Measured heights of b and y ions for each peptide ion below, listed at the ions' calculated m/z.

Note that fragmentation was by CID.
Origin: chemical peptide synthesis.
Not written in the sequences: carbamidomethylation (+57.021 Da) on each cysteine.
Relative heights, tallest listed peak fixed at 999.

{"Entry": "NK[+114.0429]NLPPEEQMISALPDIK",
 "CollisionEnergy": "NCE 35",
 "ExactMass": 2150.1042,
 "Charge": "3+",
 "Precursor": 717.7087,
 "peak_list": [
  {"mz": 260.197, "intensity": 100, "annotation": "y_2"},
  {"mz": 357.188, "intensity": 40, "annotation": "b_2"},
  {"mz": 375.224, "intensity": 20, "annotation": "y_3"},
  {"mz": 428.761, "intensity": 20, "annotation": "y_8++"},
  {"mz": 454.235, "intensity": 40, "annotation": "b_7++"},
  {"mz": 471.231, "intensity": 50, "annotation": "b_3"},
  {"mz": 472.277, "intensity": 709, "annotation": "y_4"},
  {"mz": 494.281, "intensity": 30, "annotation": "y_9++"},
  {"mz": 518.757, "intensity": 30, "annotation": "b_8++"},
  {"mz": 558.310, "intensity": 30, "annotation": "y_10++"},
  {"mz": 582.786, "intensity": 120, "annotation": "b_9++"},
  {"mz": 584.315, "intensity": 500, "annotation": "b_4"},
  {"mz": 585.361, "intensity": 430, "annotation": "y_5"},
  {"mz": 622.831, "intensity": 30, "annotation": "y_11++"},
  {"mz": 648.306, "intensity": 699, "annotation": "b_10++"},
  {"mz": 656.398, "intensity": 370, "annotation": "y_6"},
  {"mz": 681.368, "intensity": 100, "annotation": "b_5"},
  {"mz": 687.353, "intensity": 50, "annotation": "y_12++"},
  {"mz": 704.848, "intensity": 639, "annotation": "b_11++"},
  {"mz": 735.879, "intensity": 50, "annotation": "y_13++"},
  {"mz": 743.430, "intensity": 759, "annotation": "y_7"},
  {"mz": 748.364, "intensity": 310, "annotation": "b_12++"},
  {"mz": 778.421, "intensity": 10, "annotation": "b_6"},
  {"mz": 784.405, "intensity": 999, "annotation": "y_14++"},
  {"mz": 840.425, "intensity": 480, "annotation": "b_14++"},
  {"mz": 840.948, "intensity": 649, "annotation": "y_15++"},
  {"mz": 856.514, "intensity": 470, "annotation": "y_8"},
  {"mz": 888.951, "intensity": 30, "annotation": "b_15++"},
  {"mz": 897.969, "intensity": 30, "annotation": "y_16++"},
  {"mz": 907.463, "intensity": 70, "annotation": "b_7"},
  {"mz": 946.465, "intensity": 140, "annotation": "b_16++"},
  {"mz": 987.554, "intensity": 120, "annotation": "y_9"},
  {"mz": 1003.007, "intensity": 70, "annotation": "b_17++"},
  {"mz": 1019.038, "intensity": 10, "annotation": "y_17++"},
  {"mz": 1036.506, "intensity": 30, "annotation": "b_8"},
  {"mz": 1115.613, "intensity": 20, "annotation": "y_10"},
  {"mz": 1164.564, "intensity": 30, "annotation": "b_9"},
  {"mz": 1295.605, "intensity": 20, "annotation": "b_10"}
]}

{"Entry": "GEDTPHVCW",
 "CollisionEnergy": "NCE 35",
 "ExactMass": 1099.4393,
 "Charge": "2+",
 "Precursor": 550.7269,
 "peak_list": [
  {"mz": 187.071, "intensity": 280, "annotation": "b_2"},
  {"mz": 205.097, "intensity": 370, "annotation": "y_1"},
  {"mz": 302.098, "intensity": 180, "annotation": "b_3"},
  {"mz": 319.132, "intensity": 10, "annotation": "b_6++"},
  {"mz": 349.658, "intensity": 10, "annotation": "y_5++"},
  {"mz": 365.128, "intensity": 200, "annotation": "y_2"},
  {"mz": 403.146, "intensity": 559, "annotation": "b_4"},
  {"mz": 448.682, "intensity": 230, "annotation": "b_8++"},
  {"mz": 457.695, "intensity": 300, "annotation": "y_7++"},
  {"mz": 464.196, "intensity": 80, "annotation": "y_3"},
  {"mz": 500.199, "intensity": 30, "annotation": "b_5"},
  {"mz": 522.216, "intensity": 60, "annotation": "y_8++"},
  {"mz": 601.255, "intensity": 80, "annotation": "y_4"},
  {"mz": 637.258, "intensity": 90, "annotation": "b_6"},
  {"mz": 698.308, "intensity": 999, "annotation": "y_5"},
  {"mz": 736.326, "intensity": 210, "annotation": "b_7"},
  {"mz": 799.356, "intensity": 380, "annotation": "y_6"},
  {"mz": 896.357, "intensity": 989, "annotation": "b_8"},
  {"mz": 914.383, "intensity": 959, "annotation": "y_7"}
]}

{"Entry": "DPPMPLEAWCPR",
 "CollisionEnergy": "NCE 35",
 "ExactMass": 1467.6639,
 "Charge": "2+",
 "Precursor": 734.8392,
 "peak_list": [
  {"mz": 272.172, "intensity": 80, "annotation": "y_2"},
  {"mz": 310.140, "intensity": 160, "annotation": "b_3"},
  {"mz": 409.684, "intensity": 20, "annotation": "y_6++"},
  {"mz": 432.202, "intensity": 140, "annotation": "y_3"},
  {"mz": 441.180, "intensity": 410, "annotation": "b_4"},
  {"mz": 466.226, "intensity": 20, "annotation": "y_7++"},
  {"mz": 514.753, "intensity": 190, "annotation": "y_8++"},
  {"mz": 538.233, "intensity": 30, "annotation": "b_5"},
  {"mz": 580.273, "intensity": 50, "annotation": "y_9++"},
  {"mz": 618.282, "intensity": 130, "annotation": "y_4"},
  {"mz": 628.799, "intensity": 270, "annotation": "y_10++"},
  {"mz": 651.317, "intensity": 90, "annotation": "b_6"},
  {"mz": 677.326, "intensity": 779, "annotation": "y_11++"},
  {"mz": 689.319, "intensity": 250, "annotation": "y_5"},
  {"mz": 780.360, "intensity": 120, "annotation": "b_7"},
  {"mz": 818.361, "intensity": 130, "annotation": "y_6"},
  {"mz": 851.397, "intensity": 110, "annotation": "b_8"},
  {"mz": 931.445, "intensity": 40, "annotation": "y_7"},
  {"mz": 1028.498, "intensity": 999, "annotation": "y_8"},
  {"mz": 1037.476, "intensity": 110, "annotation": "b_9"},
  {"mz": 1159.539, "intensity": 60, "annotation": "y_9"},
  {"mz": 1197.507, "intensity": 60, "annotation": "b_10"},
  {"mz": 1256.591, "intensity": 200, "annotation": "y_10"},
  {"mz": 1294.559, "intensity": 40, "annotation": "b_11"}
]}

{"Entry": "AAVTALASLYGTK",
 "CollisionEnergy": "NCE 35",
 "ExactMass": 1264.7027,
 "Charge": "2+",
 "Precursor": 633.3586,
 "peak_list": [
  {"mz": 343.198, "intensity": 166, "annotation": "b_4"},
  {"mz": 414.235, "intensity": 500, "annotation": "b_5"},
  {"mz": 468.245, "intensity": 166, "annotation": "y_4"},
  {"mz": 527.319, "intensity": 833, "annotation": "b_6"},
  {"mz": 581.329, "intensity": 333, "annotation": "y_5"},
  {"mz": 598.356, "intensity": 999, "annotation": "b_7"},
  {"mz": 668.361, "intensity": 500, "annotation": "y_6"},
  {"mz": 685.388, "intensity": 166, "annotation": "b_8"},
  {"mz": 739.398, "intensity": 500, "annotation": "y_7"},
  {"mz": 798.472, "intensity": 166, "annotation": "b_9"},
  {"mz": 852.483, "intensity": 500, "annotation": "y_8"},
  {"mz": 961.535, "intensity": 333, "annotation": "b_10"},
  {"mz": 1024.567, "intensity": 166, "annotation": "y_10"}
]}

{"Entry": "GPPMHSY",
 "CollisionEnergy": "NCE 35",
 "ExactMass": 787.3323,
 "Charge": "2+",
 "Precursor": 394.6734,
 "peak_list": [
  {"mz": 155.081, "intensity": 250, "annotation": "b_2"},
  {"mz": 182.081, "intensity": 60, "annotation": "y_1"},
  {"mz": 252.134, "intensity": 30, "annotation": "b_3"},
  {"mz": 269.113, "intensity": 30, "annotation": "y_2"},
  {"mz": 304.136, "intensity": 50, "annotation": "b_6++"},
  {"mz": 317.636, "intensity": 70, "annotation": "y_5++"},
  {"mz": 366.163, "intensity": 50, "annotation": "y_6++"},
  {"mz": 383.175, "intensity": 20, "annotation": "b_4"},
  {"mz": 406.172, "intensity": 20, "annotation": "y_3"},
  {"mz": 520.234, "intensity": 30, "annotation": "b_5"},
  {"mz": 537.213, "intensity": 90, "annotation": "y_4"},
  {"mz": 607.266, "intensity": 30, "annotation": "b_6"},
  {"mz": 634.265, "intensity": 999, "annotation": "y_5"}
]}

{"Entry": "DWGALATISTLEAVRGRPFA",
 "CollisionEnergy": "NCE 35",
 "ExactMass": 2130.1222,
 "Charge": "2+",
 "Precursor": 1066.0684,
 "peak_list": [
  {"mz": 547.299, "intensity": 20, "annotation": "y_5"},
  {"mz": 759.425, "intensity": 10, "annotation": "y_14++"},
  {"mz": 828.425, "intensity": 10, "annotation": "b_8"},
  {"mz": 851.486, "intensity": 10, "annotation": "y_16++"},
  {"mz": 873.505, "intensity": 60, "annotation": "y_8"},
  {"mz": 887.005, "intensity": 10, "annotation": "y_17++"},
  {"mz": 899.484, "intensity": 90, "annotation": "b_17++"},
  {"mz": 915.457, "intensity": 30, "annotation": "b_9"},
  {"mz": 1002.548, "intensity": 30, "annotation": "y_9"},
  {"mz": 1008.555, "intensity": 999, "annotation": "y_19++"},
  {"mz": 1016.505, "intensity": 10, "annotation": "b_10"},
  {"mz": 1021.545, "intensity": 60, "annotation": "b_19++"},
  {"mz": 1303.712, "intensity": 10, "annotation": "y_12"}
]}

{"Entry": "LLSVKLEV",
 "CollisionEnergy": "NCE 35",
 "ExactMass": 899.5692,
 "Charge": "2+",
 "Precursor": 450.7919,
 "peak_list": [
  {"mz": 227.175, "intensity": 319, "annotation": "b_2"},
  {"mz": 314.207, "intensity": 43, "annotation": "b_3"},
  {"mz": 337.708, "intensity": 29, "annotation": "y_6++"},
  {"mz": 392.252, "intensity": 130, "annotation": "b_7++"},
  {"mz": 394.250, "intensity": 14, "annotation": "y_7++"},
  {"mz": 413.276, "intensity": 29, "annotation": "b_4"},
  {"mz": 488.308, "intensity": 43, "annotation": "y_4"},
  {"mz": 587.376, "intensity": 58, "annotation": "y_5"},
  {"mz": 654.455, "intensity": 29, "annotation": "b_6"},
  {"mz": 674.408, "intensity": 999, "annotation": "y_6"},
  {"mz": 783.497, "intensity": 101, "annotation": "b_7"},
  {"mz": 787.492, "intensity": 29, "annotation": "y_7"}
]}

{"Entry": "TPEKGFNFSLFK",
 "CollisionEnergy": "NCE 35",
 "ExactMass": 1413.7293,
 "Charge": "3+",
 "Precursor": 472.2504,
 "peak_list": [
  {"mz": 199.108, "intensity": 35, "annotation": "b_2"},
  {"mz": 294.181, "intensity": 53, "annotation": "y_2"},
  {"mz": 321.186, "intensity": 35, "annotation": "y_5++"},
  {"mz": 387.693, "intensity": 18, "annotation": "b_7++"},
  {"mz": 407.265, "intensity": 70, "annotation": "y_3"},
  {"mz": 451.742, "intensity": 123, "annotation": "y_7++"},
  {"mz": 461.227, "intensity": 35, "annotation": "b_8++"},
  {"mz": 494.297, "intensity": 263, "annotation": "y_4"},
  {"mz": 504.743, "intensity": 18, "annotation": "b_9++"},
  {"mz": 544.300, "intensity": 88, "annotation": "y_9++"},
  {"mz": 608.822, "intensity": 438, "annotation": "y_10++"},
  {"mz": 641.366, "intensity": 158, "annotation": "y_5"},
  {"mz": 657.348, "intensity": 999, "annotation": "y_11++"},
  {"mz": 660.335, "intensity": 53, "annotation": "b_6"},
  {"mz": 755.409, "intensity": 35, "annotation": "y_6"},
  {"mz": 774.378, "intensity": 18, "annotation": "b_7"},
  {"mz": 959.499, "intensity": 35, "annotation": "y_8"}
]}

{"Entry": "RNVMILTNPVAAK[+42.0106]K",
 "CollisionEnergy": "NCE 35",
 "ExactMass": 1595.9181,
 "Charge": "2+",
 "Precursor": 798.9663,
 "peak_list": [
  {"mz": 271.151, "intensity": 10, "annotation": "b_2"},
  {"mz": 317.218, "intensity": 320, "annotation": "y_2"},
  {"mz": 370.220, "intensity": 30, "annotation": "b_3"},
  {"mz": 388.255, "intensity": 230, "annotation": "y_3"},
  {"mz": 414.742, "intensity": 10, "annotation": "b_7++"},
  {"mz": 459.293, "intensity": 360, "annotation": "y_4"},
  {"mz": 471.763, "intensity": 20, "annotation": "b_8++"},
  {"mz": 492.298, "intensity": 10, "annotation": "y_9++"},
  {"mz": 501.260, "intensity": 100, "annotation": "b_4"},
  {"mz": 520.289, "intensity": 70, "annotation": "b_9++"},
  {"mz": 548.840, "intensity": 20, "annotation": "y_10++"},
  {"mz": 558.361, "intensity": 80, "annotation": "y_5"},
  {"mz": 569.824, "intensity": 70, "annotation": "b_10++"},
  {"mz": 605.342, "intensity": 60, "annotation": "b_11++"},
  {"mz": 614.344, "intensity": 350, "annotation": "b_5"},
  {"mz": 640.861, "intensity": 30, "annotation": "b_12++"},
  {"mz": 655.414, "intensity": 609, "annotation": "y_6"},
  {"mz": 720.916, "intensity": 20, "annotation": "y_13++"},
  {"mz": 725.914, "intensity": 110, "annotation": "b_13++"},
  {"mz": 727.428, "intensity": 330, "annotation": "b_6"},
  {"mz": 769.457, "intensity": 240, "annotation": "y_7"},
  {"mz": 828.476, "intensity": 240, "annotation": "b_7"},
  {"mz": 870.504, "intensity": 200, "annotation": "y_8"},
  {"mz": 942.519, "intensity": 999, "annotation": "b_8"},
  {"mz": 983.588, "intensity": 230, "annotation": "y_9"},
  {"mz": 1039.572, "intensity": 30, "annotation": "b_9"},
  {"mz": 1096.672, "intensity": 120, "annotation": "y_10"},
  {"mz": 1138.640, "intensity": 669, "annotation": "b_10"},
  {"mz": 1209.677, "intensity": 639, "annotation": "b_11"},
  {"mz": 1227.713, "intensity": 50, "annotation": "y_11"},
  {"mz": 1280.714, "intensity": 729, "annotation": "b_12"},
  {"mz": 1326.781, "intensity": 30, "annotation": "y_12"},
  {"mz": 1440.824, "intensity": 60, "annotation": "y_13"},
  {"mz": 1450.820, "intensity": 410, "annotation": "b_13"}
]}

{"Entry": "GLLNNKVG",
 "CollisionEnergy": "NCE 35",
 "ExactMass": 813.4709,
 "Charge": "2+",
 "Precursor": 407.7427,
 "peak_list": [
  {"mz": 171.113, "intensity": 171, "annotation": "b_2"},
  {"mz": 175.108, "intensity": 71, "annotation": "y_2"},
  {"mz": 284.197, "intensity": 157, "annotation": "b_3"},
  {"mz": 303.203, "intensity": 29, "annotation": "y_3"},
  {"mz": 320.692, "intensity": 29, "annotation": "b_6++"},
  {"mz": 322.690, "intensity": 599, "annotation": "y_6++"},
  {"mz": 370.227, "intensity": 999, "annotation": "b_7++"},
  {"mz": 379.232, "intensity": 43, "annotation": "y_7++"},
  {"mz": 398.240, "intensity": 171, "annotation": "b_4"},
  {"mz": 417.246, "intensity": 86, "annotation": "y_4"},
  {"mz": 512.283, "intensity": 29, "annotation": "b_5"},
  {"mz": 531.289, "intensity": 485, "annotation": "y_5"},
  {"mz": 640.378, "intensity": 200, "annotation": "b_6"},
  {"mz": 644.373, "intensity": 485, "annotation": "y_6"},
  {"mz": 739.446, "intensity": 71, "annotation": "b_7"}
]}